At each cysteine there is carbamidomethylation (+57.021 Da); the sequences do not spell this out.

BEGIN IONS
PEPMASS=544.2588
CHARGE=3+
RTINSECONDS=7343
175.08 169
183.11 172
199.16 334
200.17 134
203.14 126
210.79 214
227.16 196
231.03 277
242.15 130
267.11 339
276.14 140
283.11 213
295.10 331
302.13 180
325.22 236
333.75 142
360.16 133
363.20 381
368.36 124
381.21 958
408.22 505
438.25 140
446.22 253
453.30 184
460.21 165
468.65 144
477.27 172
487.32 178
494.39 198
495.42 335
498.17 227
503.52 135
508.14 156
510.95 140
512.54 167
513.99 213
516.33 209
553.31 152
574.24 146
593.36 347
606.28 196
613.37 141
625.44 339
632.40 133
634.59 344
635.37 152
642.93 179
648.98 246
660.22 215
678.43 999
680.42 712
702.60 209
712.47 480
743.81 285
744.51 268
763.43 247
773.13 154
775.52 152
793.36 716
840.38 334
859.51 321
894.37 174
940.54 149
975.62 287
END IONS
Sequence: SGMSDEAIQSMIPHK
Match confidence: very strong
Modified residues: none
Formula: C67H111N19O24S2
Calculated mass: 1629.7491 Da
Explained intensity: 29%
Backbone bonds with an ion: 8 of 14
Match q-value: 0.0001
Source protein: Glucose-6-phosphate isomerase (pgi, Q3C164)
Position in protein: 502-516
Stretches of unproven order: S1-G2, D5-I8, P13-K15
What each peak is: [(381.21, "y3"), (494.39, "y4"), (625.44, "y5"), (712.47, "y6"), (840.38, "y7"), (634.59, "y11 2+"), (743.81, "y13 2+"), (276.14, "b3"), (363.20, "b4"), (460.21, "b5-H2O or b9 2+"), (477.27, "y8 2+ or y4-NH3"), (678.43, "y12 2+ or b7")]

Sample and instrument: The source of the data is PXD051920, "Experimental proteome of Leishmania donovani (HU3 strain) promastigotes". The analysed material came from Leishmania donovani. The sample: strain: HU3; material: promastigote cells; time: mid-logarithmic growth phase; medium: RPMI with 10% fetal bovine serum and hemin. The proteins had been digested by trypsin. Note that the instrument was LTQ Orbitrap Velos. MS2 resolution: low (0.5 m/z tolerance).